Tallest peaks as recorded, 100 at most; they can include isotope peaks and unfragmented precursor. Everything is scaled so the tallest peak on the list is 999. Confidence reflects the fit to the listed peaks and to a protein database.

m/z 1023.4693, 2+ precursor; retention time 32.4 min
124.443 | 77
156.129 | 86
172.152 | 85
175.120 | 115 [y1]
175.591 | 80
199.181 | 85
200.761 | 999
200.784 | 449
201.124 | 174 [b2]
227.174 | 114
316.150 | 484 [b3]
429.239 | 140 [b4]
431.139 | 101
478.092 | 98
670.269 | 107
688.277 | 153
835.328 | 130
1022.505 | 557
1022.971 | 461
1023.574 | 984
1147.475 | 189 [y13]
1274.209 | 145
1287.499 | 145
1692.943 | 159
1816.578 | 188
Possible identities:
* SLDLVNEQGGGGAAVDDDASR - highly likely, 90%
Modified residues: none
Formula: C81H132N26O36
Theoretical neutral mass: 2044.9298 Da
Error: -2.8 ppm
Explained intensity: 17%
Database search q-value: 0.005
Observed mass: 2044.924 Da

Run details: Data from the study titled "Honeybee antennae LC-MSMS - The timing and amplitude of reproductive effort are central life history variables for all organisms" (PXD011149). Sample organism: Apis mellifera. The protease here was trypsin. Instrument | Q Exactive.